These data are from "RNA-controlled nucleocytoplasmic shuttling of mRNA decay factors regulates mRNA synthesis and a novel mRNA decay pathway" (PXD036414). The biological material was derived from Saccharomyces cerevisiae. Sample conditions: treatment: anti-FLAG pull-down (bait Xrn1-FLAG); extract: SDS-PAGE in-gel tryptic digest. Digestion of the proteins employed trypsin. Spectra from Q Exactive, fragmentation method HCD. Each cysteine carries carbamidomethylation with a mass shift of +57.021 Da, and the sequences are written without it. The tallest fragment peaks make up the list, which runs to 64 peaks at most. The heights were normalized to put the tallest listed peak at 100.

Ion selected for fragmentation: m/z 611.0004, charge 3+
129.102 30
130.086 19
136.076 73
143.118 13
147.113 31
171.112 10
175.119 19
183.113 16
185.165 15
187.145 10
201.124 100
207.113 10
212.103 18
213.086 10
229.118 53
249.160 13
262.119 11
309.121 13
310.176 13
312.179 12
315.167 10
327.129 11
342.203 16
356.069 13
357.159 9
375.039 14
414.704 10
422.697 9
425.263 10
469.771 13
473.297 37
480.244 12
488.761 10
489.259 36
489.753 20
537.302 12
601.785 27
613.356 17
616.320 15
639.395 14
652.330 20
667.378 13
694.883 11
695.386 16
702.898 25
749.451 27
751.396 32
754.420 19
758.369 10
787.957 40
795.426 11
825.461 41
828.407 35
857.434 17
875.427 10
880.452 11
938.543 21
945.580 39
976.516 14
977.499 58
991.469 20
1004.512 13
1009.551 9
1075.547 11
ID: QSQVYSSIIADTLLHR (strong, 90%)
Modified residues: none
Elemental formula: C80H131N23O26
Intensity explained: 22%
Cleavages seen: 9 of 15
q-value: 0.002
Source protein: Uncharacterized ATP-dependent helicase IRC5 (IRC5, P43610)
Location: 139-154
Neutral mass: 1829.979 Da
Interpreted peaks: imm(Y) 136.076 | y7+ 825.461 | y8+ 938.543 | y6+ 754.420 | y1+ 175.119 | y11++ 613.356 | y12++ M+1 695.386 | y5+ 639.395 | y8++ 469.771 | y2+ 312.179 | b3-NH3+ 327.129 | y12++ 694.883 | internal-SQV 315.167 | b8-H2O+ 875.427 | y3+ 425.263